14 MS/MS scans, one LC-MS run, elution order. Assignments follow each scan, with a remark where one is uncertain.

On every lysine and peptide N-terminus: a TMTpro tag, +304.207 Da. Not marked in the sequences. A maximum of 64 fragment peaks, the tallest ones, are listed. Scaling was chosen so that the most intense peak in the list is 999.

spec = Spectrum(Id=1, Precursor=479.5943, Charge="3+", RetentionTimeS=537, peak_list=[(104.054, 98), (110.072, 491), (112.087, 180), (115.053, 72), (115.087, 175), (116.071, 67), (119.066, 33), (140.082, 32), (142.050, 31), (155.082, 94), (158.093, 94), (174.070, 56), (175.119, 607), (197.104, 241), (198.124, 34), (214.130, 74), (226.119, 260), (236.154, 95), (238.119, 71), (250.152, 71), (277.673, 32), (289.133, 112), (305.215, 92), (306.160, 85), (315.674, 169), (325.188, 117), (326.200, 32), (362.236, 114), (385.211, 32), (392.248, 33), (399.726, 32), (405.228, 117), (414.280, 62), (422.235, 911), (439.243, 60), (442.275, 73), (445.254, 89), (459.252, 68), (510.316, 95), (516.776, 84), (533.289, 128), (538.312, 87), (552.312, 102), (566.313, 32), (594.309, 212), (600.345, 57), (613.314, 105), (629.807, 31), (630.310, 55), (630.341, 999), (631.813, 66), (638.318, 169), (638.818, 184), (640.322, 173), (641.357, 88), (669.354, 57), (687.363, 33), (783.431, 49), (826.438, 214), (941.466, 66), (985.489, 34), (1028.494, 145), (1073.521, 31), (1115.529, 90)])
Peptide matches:
- SSDGRPQVMR 0.99
Modified residues: only the fixed ones
Backbone bonds with an ion: 7 of 9
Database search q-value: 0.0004
Ion assignments: Imm-M (104.05); Imm-R-NH3 (112.09); y1-NH3 (158.09); y1 (175.12); internal PQ-CO (198.12); internal GR (214.13); internal PQ (226.12); y2-NH3 (289.13); cleaved tag (305.22); y2 (306.16); y5^2 (315.67); internal PQV (325.19); y6-NH3^2 (385.21); b1 (392.25); y3 (405.23); y7^2 (422.24); internal GRPQ (439.24); b7^2 (516.78); y4 (533.29); b8^2 (566.31); b3 (594.31); y5-NH3 (613.31); y5 (630.34); y7-NH3 (826.44); y8-NH3 (941.47); y9-NH3 (1028.49)

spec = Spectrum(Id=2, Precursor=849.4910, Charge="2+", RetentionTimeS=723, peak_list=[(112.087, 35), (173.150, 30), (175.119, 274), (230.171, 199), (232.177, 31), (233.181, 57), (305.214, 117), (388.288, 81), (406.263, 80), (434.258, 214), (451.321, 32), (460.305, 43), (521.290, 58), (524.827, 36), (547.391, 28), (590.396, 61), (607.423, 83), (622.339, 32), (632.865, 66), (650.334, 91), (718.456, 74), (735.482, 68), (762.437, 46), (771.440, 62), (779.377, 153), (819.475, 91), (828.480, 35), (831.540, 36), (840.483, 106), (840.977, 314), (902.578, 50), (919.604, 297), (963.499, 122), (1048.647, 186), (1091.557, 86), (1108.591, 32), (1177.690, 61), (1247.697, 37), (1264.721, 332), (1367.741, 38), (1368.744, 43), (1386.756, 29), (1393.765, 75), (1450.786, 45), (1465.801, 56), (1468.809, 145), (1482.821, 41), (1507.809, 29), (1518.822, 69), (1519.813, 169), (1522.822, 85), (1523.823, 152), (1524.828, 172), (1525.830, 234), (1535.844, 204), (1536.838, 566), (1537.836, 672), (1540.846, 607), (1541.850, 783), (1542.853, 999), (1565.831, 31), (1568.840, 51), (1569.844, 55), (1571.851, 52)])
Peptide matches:
- ESEEALQKR 0.99
Modified residues: only the fixed ones
Backbone bonds with an ion: 7 of 8
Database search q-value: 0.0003
Ion assignments: Imm-R-NH3 (112.09); y1 (175.12); cleaved tag (305.21); a1 (406.26); b1 (434.26); y5^2 (460.31); b2 (521.29); y6^2 (524.83); y2-NH3 (590.40); y2 (607.42); a3 (622.34); y8^2 (632.87); b3 (650.33); y3-NH3 (718.46); y3 (735.48); b8^2 (762.44); b4 (779.38); y4-NH3 (831.54); p-H2O^2 (840.48); p-NH3^2 (840.98); y5-NH3 (902.58); y5 (919.60); b6 (963.50); y6 (1048.65); b7 (1091.56); y7 (1177.69); y8-NH3 (1247.70); y8 (1264.72)

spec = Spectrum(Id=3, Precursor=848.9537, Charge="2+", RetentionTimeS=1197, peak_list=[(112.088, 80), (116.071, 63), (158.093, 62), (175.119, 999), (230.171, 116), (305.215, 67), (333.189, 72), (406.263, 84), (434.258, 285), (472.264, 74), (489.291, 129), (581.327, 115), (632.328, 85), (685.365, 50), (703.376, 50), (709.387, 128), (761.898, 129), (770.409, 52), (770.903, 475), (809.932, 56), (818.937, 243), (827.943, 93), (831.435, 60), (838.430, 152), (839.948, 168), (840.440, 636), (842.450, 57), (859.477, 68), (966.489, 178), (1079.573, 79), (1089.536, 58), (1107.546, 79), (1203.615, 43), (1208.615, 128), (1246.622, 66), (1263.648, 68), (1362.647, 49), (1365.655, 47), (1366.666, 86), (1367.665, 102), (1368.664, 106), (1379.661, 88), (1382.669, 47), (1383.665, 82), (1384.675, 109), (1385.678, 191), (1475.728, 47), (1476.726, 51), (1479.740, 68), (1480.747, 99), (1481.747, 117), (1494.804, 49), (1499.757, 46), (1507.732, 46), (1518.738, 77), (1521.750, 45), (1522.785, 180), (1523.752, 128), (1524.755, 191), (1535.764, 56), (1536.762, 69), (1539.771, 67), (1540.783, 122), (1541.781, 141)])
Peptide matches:
- EFQEQLESARR 0.99
Modified residues: only the fixed ones
Backbone bonds with an ion: 8 of 10
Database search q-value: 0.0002
Organism: Mus musculus
Ion assignments: Imm-R-NH3 (112.09); y1-NH3 (158.09); y1 (175.12); cleaved tag (305.22); a1 (406.26); b1 (434.26); y4-NH3 (472.26); y4 (489.29); b2 (581.33); y10^2 (632.33); b3 (709.39); b10^2 (761.90); b4 (838.43); p-H2O^2 (839.95); p-NH3^2 (840.44); y7-NH3 (842.45); y7 (859.48); b5 (966.49); b6 (1079.57); b7 (1208.62); y10-NH3 (1246.62); y10 (1263.65); b10 (1522.79)

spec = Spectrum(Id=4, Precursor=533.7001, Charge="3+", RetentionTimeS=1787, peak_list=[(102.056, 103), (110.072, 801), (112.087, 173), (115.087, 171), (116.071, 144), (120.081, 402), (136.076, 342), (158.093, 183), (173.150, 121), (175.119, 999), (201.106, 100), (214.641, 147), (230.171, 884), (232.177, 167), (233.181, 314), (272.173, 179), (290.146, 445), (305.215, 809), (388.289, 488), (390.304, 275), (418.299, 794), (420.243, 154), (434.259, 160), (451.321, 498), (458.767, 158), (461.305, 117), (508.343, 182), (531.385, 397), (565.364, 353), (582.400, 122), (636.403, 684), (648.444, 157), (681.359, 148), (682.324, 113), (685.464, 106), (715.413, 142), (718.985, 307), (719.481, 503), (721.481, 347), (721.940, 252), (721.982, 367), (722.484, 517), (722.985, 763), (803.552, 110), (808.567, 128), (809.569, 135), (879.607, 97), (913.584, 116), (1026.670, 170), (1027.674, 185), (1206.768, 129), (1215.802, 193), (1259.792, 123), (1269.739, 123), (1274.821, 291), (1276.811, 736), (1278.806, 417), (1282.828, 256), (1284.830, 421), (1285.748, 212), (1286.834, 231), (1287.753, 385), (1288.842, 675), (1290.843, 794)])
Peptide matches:
- ILKAGGK 0.80
- LLKGAGK 0.10
Ion assignments for the first candidate: cleaved tag (305.22); a1 (390.30); b1 (418.30); y1 (451.32); y2 (508.34); b2 (531.39); y3 (565.36); y4 (636.40)

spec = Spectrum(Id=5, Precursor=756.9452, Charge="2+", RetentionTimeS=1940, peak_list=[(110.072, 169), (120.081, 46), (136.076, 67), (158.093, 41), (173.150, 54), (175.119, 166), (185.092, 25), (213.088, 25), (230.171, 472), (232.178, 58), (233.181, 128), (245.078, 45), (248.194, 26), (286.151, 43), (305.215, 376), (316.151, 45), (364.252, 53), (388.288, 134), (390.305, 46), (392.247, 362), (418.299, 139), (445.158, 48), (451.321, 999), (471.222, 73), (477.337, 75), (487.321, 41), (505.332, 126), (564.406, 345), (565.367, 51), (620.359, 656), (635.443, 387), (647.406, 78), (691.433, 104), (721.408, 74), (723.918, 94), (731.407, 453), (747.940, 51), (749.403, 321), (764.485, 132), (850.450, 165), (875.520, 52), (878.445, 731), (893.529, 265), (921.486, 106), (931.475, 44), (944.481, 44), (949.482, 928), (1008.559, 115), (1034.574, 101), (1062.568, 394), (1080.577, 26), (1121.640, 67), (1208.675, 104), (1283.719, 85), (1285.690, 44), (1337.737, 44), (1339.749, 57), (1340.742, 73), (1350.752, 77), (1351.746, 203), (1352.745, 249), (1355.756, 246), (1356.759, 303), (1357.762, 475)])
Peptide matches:
- SLDEEAIK 0.99
Modified residues: only the fixed ones
Backbone bonds with an ion: 7 of 7
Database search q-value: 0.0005
Ion assignments: internal DE (245.08); cleaved tag (305.22); a1 (364.25); b1 (392.25); internal DEEA (445.16); y1 (451.32); a2 (477.34); b2-H2O (487.32); b2 (505.33); y2 (564.41); b3 (620.36); y3 (635.44); a4 (721.41); p-H2O^2 (747.94); b4 (749.40); y4 (764.49); a5 (850.45); y5-H2O (875.52); b5 (878.45); y5 (893.53); a6 (921.49); b6-H2O (931.48); b6 (949.48); y6 (1008.56); a7 (1034.57); b7 (1062.57); y7 (1121.64)

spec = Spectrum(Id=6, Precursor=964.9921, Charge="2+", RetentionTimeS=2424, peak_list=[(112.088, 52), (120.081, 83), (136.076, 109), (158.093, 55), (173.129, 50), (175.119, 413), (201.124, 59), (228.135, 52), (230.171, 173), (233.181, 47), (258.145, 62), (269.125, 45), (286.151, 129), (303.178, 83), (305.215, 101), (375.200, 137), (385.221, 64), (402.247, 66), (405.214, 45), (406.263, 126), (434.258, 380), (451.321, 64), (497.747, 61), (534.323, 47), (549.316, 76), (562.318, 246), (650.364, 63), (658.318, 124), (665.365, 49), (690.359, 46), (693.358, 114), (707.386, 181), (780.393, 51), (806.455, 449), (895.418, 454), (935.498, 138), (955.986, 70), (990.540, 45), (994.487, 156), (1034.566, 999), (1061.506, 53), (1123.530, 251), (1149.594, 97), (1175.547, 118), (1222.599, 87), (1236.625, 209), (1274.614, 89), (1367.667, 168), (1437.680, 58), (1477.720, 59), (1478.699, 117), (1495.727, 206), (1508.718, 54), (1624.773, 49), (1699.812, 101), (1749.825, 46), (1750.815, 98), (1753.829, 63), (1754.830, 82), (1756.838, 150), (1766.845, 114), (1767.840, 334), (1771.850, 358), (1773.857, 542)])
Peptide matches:
- EQMSDVEVGTFVQR 0.99
Modified residues: only the fixed ones
Backbone bonds with an ion: 13 of 13
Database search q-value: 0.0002
Organism: Mus musculus
Ion assignments: Imm-R-NH3 (112.09); Imm-F (120.08); y1-NH3 (158.09); y1 (175.12); internal VQ (228.14); internal VGT (258.15); y2-NH3 (286.15); y2 (303.18); cleaved tag (305.22); y3-NH3 (385.22); y3 (402.25); internal VGTF (405.21); a1 (406.26); b1 (434.26); a2 (534.32); y4 (549.32); b2 (562.32); y5 (650.36); a3 (665.37); y6-NH3 (690.36); b3 (693.36); y6 (707.39); b4 (780.39); y7 (806.46); b5 (895.42); y8 (935.50); p-H2O^2 (955.99); b6 (994.49); y9 (1034.57); b7 (1123.53); y10 (1149.59); b8 (1222.60); y11 (1236.63); y12 (1367.67); y13-H2O (1477.72); y13-NH3 (1478.70); y13 (1495.73)

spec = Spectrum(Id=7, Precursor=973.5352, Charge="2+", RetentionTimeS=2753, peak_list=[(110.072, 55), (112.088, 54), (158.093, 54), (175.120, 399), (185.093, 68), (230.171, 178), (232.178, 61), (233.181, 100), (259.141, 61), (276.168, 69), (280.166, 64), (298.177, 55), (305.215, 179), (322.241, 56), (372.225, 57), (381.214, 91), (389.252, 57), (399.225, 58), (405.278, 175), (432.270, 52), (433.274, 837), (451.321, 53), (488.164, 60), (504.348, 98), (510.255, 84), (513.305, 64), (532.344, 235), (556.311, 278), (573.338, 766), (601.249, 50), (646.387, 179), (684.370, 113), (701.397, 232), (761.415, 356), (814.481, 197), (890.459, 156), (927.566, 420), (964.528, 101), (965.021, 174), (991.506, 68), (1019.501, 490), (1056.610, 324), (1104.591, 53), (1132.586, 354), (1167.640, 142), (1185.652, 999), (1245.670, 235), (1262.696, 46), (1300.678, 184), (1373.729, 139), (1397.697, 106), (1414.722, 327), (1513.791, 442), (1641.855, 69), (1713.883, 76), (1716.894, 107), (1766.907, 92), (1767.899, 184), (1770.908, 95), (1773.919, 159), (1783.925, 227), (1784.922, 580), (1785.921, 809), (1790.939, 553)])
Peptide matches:
- QVNDEELLQPSLTR 0.99
Modified residues: only the fixed ones
Backbone bonds with an ion: 12 of 13
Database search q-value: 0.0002
Organism: Mus musculus
Ion assignments: Imm-R-NH3 (112.09); y1-NH3 (158.09); y1 (175.12); internal PS (185.09); y2-NH3 (259.14); y2 (276.17); internal PSL-H2O (280.17); internal PSL (298.18); cleaved tag (305.22); y3-NH3 (372.23); y3 (389.25); internal PSLT (399.23); a1 (405.28); b1 (433.27); internal NDEE (488.16); a2 (504.35); b2 (532.34); y5-NH3 (556.31); y5 (573.34); b3 (646.39); y6-NH3 (684.37); y6 (701.40); b4 (761.42); y7 (814.48); b5 (890.46); y8 (927.57); p-H2O^2 (964.53); p-NH3^2 (965.02); a6 (991.51); b6 (1019.50); y9 (1056.61); a7 (1104.59); b7 (1132.59); y10-H2O (1167.64); y10 (1185.65); b8 (1245.67); y11 (1300.68); b9 (1373.73); y12-NH3 (1397.70); y12 (1414.72); y13 (1513.79)

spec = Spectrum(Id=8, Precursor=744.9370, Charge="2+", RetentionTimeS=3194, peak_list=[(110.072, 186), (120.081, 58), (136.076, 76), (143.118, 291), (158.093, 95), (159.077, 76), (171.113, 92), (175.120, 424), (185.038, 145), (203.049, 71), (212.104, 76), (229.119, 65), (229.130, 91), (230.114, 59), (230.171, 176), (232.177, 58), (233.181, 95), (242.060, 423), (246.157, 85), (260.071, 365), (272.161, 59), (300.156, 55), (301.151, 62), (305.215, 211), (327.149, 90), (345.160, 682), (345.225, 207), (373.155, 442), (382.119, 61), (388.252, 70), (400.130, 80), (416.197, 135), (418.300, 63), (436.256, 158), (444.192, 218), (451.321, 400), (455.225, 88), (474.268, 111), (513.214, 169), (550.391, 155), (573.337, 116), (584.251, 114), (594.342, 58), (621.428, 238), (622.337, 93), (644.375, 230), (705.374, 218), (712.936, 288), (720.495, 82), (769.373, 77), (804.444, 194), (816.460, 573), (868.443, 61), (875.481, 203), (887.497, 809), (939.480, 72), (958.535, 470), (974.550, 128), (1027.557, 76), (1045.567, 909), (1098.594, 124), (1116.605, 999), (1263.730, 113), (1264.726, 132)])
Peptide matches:
- MWM(ox)VAVK 0.90
Modified residues: oxidation on M3
Backbone bonds with an ion: 6 of 6
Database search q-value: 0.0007
Organism: Mus musculus
Ion assignments: cleaved tag (305.22); b1 (436.26); y1 (451.32); y2 (550.39); a2 (594.34); y3 (621.43); b2 (622.34); b3-CH4SO (705.37); p-CH4SO^2 (712.94); y4 (720.50); b3 (769.37); b4-CH4SO (804.44); b4 (868.44); b5-CH4SO (875.48); b5 (939.48); b6-CH4SO (974.55)

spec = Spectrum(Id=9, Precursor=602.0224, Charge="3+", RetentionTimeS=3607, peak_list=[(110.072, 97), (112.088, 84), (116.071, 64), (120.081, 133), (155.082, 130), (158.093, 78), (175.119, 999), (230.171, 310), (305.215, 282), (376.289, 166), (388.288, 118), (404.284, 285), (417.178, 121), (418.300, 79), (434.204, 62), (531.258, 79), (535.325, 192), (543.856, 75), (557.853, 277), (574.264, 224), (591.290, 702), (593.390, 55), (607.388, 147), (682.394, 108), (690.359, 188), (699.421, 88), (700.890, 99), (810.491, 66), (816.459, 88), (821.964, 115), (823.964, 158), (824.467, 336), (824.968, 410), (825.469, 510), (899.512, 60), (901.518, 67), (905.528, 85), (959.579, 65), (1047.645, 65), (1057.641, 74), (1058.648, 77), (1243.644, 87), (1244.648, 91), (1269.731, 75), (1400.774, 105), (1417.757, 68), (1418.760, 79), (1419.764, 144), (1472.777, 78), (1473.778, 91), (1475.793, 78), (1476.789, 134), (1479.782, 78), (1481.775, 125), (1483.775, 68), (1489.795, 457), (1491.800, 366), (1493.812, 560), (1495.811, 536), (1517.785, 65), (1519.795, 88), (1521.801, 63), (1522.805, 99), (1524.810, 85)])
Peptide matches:
- VMFKVPGFDR 0.99
Modified residues: only the fixed ones
Backbone bonds with an ion: 6 of 9
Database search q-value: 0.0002
Organism: Mus musculus
Ion assignments: Imm-R-NH3 (112.09); Imm-F (120.08); y1-NH3 (158.09); y1 (175.12); cleaved tag (305.22); a1 (376.29); b1 (404.28); internal PGFD (417.18); b2 (535.33); b4^2 (557.85); y5-NH3 (574.26); y5 (591.29); b5^2 (607.39); b3 (682.39); y6 (690.36); y9^2 (700.89); internal MFKV (810.49); y8 (1269.73); y9 (1400.77)

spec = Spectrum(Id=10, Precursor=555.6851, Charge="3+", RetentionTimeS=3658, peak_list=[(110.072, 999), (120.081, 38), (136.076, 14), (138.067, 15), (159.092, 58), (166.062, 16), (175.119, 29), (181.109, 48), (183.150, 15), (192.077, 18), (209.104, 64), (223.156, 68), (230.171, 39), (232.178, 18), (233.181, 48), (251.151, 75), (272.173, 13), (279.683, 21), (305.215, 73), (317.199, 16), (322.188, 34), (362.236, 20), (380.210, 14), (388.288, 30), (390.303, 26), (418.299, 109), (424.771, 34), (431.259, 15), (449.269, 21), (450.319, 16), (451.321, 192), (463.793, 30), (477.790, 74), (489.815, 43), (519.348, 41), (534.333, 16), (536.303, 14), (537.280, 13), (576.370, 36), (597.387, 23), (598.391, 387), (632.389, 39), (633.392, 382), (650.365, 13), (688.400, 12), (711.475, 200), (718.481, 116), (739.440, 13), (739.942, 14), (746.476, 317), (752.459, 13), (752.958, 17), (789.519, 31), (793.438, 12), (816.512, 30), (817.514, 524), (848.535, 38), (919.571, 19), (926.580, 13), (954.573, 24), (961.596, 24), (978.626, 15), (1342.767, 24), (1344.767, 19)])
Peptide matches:
- LPPREGFLK 0.30
- LPPREGLFK 0.10
Ion assignments for the first candidate: Imm-F (120.08); cleaved tag (305.22); a1 (390.30); b1 (418.30); y1 (451.32); b6^2 (477.79); y3 (711.48); a6 (926.58); b6 (954.57)

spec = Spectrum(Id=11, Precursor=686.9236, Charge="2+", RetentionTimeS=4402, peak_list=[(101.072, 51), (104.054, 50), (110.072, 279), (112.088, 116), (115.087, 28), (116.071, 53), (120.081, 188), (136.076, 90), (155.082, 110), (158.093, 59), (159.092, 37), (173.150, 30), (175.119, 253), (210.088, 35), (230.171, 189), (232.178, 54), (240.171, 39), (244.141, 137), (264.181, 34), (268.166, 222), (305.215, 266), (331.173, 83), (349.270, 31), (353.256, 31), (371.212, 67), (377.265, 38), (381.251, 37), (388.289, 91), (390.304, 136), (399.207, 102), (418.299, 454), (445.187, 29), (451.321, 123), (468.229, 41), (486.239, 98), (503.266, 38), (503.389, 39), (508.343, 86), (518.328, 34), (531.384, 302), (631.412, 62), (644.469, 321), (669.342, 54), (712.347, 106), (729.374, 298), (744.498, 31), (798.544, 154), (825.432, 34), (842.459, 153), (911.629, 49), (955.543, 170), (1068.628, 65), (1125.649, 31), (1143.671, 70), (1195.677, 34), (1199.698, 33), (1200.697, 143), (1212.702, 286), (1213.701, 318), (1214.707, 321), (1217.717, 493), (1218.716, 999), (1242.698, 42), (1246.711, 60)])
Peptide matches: no peptide assigned

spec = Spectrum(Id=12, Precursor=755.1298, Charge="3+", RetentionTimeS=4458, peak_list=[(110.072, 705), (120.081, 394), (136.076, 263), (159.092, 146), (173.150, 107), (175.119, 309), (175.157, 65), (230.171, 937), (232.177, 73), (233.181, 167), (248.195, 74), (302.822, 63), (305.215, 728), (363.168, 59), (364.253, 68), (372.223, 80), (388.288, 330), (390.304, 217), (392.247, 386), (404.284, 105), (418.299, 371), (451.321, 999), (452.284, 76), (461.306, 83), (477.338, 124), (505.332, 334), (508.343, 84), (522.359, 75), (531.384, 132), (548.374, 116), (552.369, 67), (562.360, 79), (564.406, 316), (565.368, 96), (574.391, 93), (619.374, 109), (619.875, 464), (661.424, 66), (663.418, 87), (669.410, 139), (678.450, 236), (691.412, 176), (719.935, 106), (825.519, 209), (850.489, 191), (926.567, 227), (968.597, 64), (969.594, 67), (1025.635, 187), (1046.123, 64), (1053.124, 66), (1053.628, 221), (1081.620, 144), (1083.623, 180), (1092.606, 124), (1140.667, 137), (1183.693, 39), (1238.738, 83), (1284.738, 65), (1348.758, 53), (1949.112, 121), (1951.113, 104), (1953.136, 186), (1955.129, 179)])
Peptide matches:
- SLWKDVTFNLK 0.99
Modified residues: only the fixed ones
Backbone bonds with an ion: 10 of 10
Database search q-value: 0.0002
Organism: Mus musculus
Ion assignments: Imm-F (120.08); Imm-W (159.09); cleaved tag (305.22); internal TFN (363.17); a1 (364.25); b1 (392.25); y1 (451.32); a2 (477.34); b2 (505.33); b4^2 (562.36); y2 (564.41); b5^2 (619.88); y3-NH3 (661.42); a3 (663.42); b6^2 (669.41); y3 (678.45); b3 (691.41); b7^2 (719.94); y4 (825.52); b9^2 (850.49); y5 (926.57); y6 (1025.64); y7 (1140.67); b5 (1238.74)

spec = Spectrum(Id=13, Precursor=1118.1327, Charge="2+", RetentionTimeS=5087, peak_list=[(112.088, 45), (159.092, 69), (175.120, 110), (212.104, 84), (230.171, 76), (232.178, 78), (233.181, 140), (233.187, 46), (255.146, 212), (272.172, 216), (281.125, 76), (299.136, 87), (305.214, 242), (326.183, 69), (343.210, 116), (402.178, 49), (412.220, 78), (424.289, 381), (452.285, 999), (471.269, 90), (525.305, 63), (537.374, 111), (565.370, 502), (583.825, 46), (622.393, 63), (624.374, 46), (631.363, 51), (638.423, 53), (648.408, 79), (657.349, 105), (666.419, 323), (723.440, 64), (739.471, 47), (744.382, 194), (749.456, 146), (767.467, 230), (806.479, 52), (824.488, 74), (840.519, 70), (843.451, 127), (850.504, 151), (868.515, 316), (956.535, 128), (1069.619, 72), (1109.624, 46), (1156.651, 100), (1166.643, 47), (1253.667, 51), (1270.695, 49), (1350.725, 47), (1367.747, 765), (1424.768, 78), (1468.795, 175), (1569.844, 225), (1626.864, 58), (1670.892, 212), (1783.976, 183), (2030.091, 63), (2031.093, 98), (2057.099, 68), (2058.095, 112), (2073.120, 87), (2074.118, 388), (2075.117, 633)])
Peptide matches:
- FLTTTPNSLLVSWQAPR 0.99
Modified residues: only the fixed ones
Backbone bonds with an ion: 16 of 16
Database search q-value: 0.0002
Organism: Mus musculus
Ion assignments: Imm-R-NH3 (112.09); Imm-W (159.09); y1 (175.12); internal PN (212.10); y2-NH3 (255.15); y2 (272.17); internal PNS-H2O (281.13); internal PNS (299.14); cleaved tag (305.21); y3-NH3 (326.18); y3 (343.21); internal SWQ (402.18); internal PNSL (412.22); a1 (424.29); b1 (452.29); y4 (471.27); internal PNSLL (525.31); a2 (537.37); b2 (565.37); internal PNSLLV (624.37); a3 (638.42); b3-H2O (648.41); y5 (657.35); b3 (666.42); a4 (739.47); y6 (744.38); b4-H2O (749.46); b4 (767.47); a5 (840.52); y7 (843.45); b5-H2O (850.50); b5 (868.52); y8 (956.54); y9 (1069.62); p-NH3^2 (1109.62); y10 (1156.65); b8 (1166.64); y11-NH3 (1253.67); y11 (1270.70); y12-NH3 (1350.73); y12 (1367.75); y13 (1468.80); y14 (1569.84); y15 (1670.89); y16 (1783.98)

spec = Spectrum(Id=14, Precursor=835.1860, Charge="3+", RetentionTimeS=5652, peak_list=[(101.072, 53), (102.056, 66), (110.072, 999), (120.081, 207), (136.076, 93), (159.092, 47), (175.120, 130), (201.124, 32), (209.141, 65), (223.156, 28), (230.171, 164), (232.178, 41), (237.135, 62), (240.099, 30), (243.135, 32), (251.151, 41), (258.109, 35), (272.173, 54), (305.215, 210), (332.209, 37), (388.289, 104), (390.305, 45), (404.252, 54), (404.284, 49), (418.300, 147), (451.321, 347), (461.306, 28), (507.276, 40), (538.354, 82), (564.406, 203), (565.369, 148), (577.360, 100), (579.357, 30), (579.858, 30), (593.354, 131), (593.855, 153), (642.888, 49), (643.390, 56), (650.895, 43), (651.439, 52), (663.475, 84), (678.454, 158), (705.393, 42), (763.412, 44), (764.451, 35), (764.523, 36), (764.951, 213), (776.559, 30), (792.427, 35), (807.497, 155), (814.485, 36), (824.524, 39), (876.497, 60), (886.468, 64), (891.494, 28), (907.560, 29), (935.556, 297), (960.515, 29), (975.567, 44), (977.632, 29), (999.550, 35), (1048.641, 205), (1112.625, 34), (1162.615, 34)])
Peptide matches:
- LFLEQIHVLENSLVLK 0.90
Modified residues: only the fixed ones
Backbone bonds with an ion: 13 of 15
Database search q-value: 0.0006
Ion assignments: Imm-Q (101.07); Imm-E (102.06); Imm-H (110.07); Imm-F (120.08); internal SL (201.12); internal HV-CO (209.14); internal IH-CO (223.16); internal HV (237.14); internal EQ-H2O (240.10); internal LE (243.14); internal IH (251.15); internal EQ (258.11); cleaved tag (305.22); a1 (390.31); b1 (418.30); y1 (451.32); y2 (564.41); b2 (565.37); b7^2 (593.35); b7^2 iso1 (593.86); b8^2 (642.89); b8^2 iso1 (643.39); y3 (663.48); b3 (678.45); y4 (776.56); b4 (807.50); a5 (907.56); b5 (935.56); y6 (977.63); b6 (1048.64)

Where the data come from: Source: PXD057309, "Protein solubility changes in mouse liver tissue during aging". The sample is from Mus musculus. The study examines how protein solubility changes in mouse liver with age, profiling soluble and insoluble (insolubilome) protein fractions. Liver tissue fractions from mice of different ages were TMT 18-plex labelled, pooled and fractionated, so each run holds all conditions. The sample: run type: fraction series; material: liver; fraction: 22. Peptides were generated by digestion with trypsin. For these measurements the instrument was Orbitrap Exploris 480 and fragmentation was done by HCD.